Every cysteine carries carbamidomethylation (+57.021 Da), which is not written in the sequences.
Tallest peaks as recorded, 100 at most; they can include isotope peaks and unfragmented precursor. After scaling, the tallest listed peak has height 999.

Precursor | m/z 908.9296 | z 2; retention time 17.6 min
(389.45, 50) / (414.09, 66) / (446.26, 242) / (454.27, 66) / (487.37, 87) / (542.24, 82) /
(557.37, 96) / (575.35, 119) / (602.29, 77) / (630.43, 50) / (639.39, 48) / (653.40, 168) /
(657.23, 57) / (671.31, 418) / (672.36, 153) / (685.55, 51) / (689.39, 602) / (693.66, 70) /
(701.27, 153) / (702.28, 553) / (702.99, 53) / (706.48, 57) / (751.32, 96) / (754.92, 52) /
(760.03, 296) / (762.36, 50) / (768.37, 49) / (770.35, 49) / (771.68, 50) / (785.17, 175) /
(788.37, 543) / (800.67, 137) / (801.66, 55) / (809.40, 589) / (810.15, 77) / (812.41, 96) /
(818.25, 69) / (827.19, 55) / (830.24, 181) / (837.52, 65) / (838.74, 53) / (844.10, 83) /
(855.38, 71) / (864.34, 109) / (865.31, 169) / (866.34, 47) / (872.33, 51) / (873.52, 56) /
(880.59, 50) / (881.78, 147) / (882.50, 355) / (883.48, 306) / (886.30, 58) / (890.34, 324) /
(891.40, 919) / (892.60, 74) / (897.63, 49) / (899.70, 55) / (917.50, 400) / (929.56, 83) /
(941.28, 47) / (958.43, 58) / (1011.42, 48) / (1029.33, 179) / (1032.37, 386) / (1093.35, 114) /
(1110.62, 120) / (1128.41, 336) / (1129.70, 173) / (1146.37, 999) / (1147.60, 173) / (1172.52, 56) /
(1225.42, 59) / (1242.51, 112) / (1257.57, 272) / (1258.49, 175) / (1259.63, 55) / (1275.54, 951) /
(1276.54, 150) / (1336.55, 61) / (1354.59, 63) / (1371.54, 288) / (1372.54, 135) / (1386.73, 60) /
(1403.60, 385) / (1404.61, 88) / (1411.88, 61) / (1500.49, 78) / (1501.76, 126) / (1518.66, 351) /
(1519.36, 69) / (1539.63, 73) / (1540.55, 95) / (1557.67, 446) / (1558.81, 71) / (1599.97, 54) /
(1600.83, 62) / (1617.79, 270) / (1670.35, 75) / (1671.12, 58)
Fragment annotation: 446.26: y4+ | 575.35: y5+ | 689.39: y6+ | 788.37: y7+ | 917.50: y8+ | 1032.37: y9+ | 1146.37: y10+ | 1275.54: y11+ | 1403.60: y12+ | 702.28: y12++ | 1518.66: y13+ | 760.03: y13++ | 1617.79: y14+ | 809.40: y14++ | 873.52: y15++ | 414.09: b4+ | 542.24: b5+ | 671.31: b6+ | 785.17: b7+ | 1029.33: b9+ | 1128.41: b10+ | 1242.51: b11+ | 1371.54: b12+ | 1557.67: b14+ | 557.37: y5-H2O+ | 770.35: y7-H2O+ | 1257.57: y11-H2O+ | 1386.73: y12-NH3+ | 1600.83: y14-NH3+ | 653.40: b6-H2O+ | 768.37: b7-NH3+ | 1011.42: b9-H2O+ | 1225.42: b11-NH3+ | 1354.59: b12-NH3+ | 1539.63: b14-H2O+ | 1540.55: b14-NH3+ | 872.33: a8+ | 672.36: b6+ iso1 | 1258.49: y11-H2O+ iso1 | 1276.54: y11+ iso1 | 1372.54: b12+ iso1 | 1404.61: y12+ iso1 | 1558.81: b14+ iso1
Interpretation: AQVDKENDEVNEGELK, probability 99%
Modifications: none | Chemical formula: C74H121N21O32 | Calculated mass: 1815.8487 Da | Source protein: Short transient receptor potential channel 3 (Trpc3, Q9QZC1) | Precursor neutral mass: 1815.845 Da | Order not fixed by the main ion series: G13-E14, L15-K16

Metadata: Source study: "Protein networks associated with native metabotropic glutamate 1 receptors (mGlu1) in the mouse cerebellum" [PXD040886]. Sample species: Mus musculus. The study identifies proteins associated with native metabotropic glutamate receptor 1 (mGlu1) in mouse cerebellum by co-immunoprecipitation with anti-mGlu1α antibodies followed by LC-MS/MS. Immunoprecipitations from wild-type cerebellum were compared with those from Grm1 knockout cerebellum, which served as controls for nonspecific binding, using two antibodies (rabbit and guinea pig). Cleavage enzyme: trypsin. Mass spectrometer LTQ Orbitrap, fragmentation CID. Low-resolution MS/MS; allow 0.5 m/z on fragment masses.